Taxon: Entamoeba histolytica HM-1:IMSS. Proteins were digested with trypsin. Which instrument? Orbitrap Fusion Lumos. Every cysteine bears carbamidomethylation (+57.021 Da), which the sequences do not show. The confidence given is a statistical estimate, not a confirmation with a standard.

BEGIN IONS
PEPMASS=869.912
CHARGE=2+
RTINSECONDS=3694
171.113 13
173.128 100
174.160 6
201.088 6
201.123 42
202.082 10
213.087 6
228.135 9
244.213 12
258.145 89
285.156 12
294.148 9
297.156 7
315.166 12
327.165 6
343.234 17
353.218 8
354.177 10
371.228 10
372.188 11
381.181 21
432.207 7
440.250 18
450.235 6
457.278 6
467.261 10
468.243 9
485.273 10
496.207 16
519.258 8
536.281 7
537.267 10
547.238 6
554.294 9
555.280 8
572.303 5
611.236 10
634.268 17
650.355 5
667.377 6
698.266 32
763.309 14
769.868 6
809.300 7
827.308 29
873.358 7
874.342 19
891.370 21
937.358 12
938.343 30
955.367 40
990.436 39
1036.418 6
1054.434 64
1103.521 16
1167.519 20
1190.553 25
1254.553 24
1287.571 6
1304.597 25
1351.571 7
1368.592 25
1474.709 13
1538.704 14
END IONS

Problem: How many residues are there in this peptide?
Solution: Number of residues: 16.

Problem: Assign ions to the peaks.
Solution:
internal IG 171.113
a2 173.128
b2 201.123
internal NS 202.082
internal LN 228.135
b3 258.145
internal GLN 285.156
y2 294.148
internal LNS-H2O 297.156
internal LNS 315.166
a4 343.234
b4-H2O 353.218
b4 371.228
internal GLNS 372.188
y3 381.181
y4-CH4SO 432.207
a5 457.278
b5-H2O 467.261
b5-NH3 468.243
b5 485.273
y4 496.207
y5-CH4SO 547.238
b6-H2O 554.294
b6-NH3 555.280
b6 572.303
y5 611.236
y6-CH4SO 634.268
b7-H2O 667.377
y6 698.266
y7-CH4SO 763.309
y7-H2O 809.300
y7 827.308
y8-CH4SO 891.370
y8-H2O 937.358
y8-NH3 938.343
y8 955.367
y9-CH4SO 990.436
y9-H2O 1036.418
y9 1054.434
y10-CH4SO 1103.521
y10 1167.519
y11-CH4SO 1190.553
y11 1254.553
y12-CH4SO 1304.597
y12-NH3 1351.571
y12 1368.592
y14-CH4SO 1474.709
y14 1538.704

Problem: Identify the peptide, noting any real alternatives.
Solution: SIGLNSLVQESDDSM(+15.99)K (99%)

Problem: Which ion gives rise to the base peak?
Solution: m/z 173.128 is due to a2, that is, the first 2 residues (SI), charge 1+, minus CO.

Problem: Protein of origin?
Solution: Ras guanine nucleotide exchange factor, putative (EHI_143100, C4MAJ3), residues 303 to 318.

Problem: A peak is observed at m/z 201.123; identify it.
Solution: m/z 201.123, ion b2, the first 2 residues (SI), charge 1+.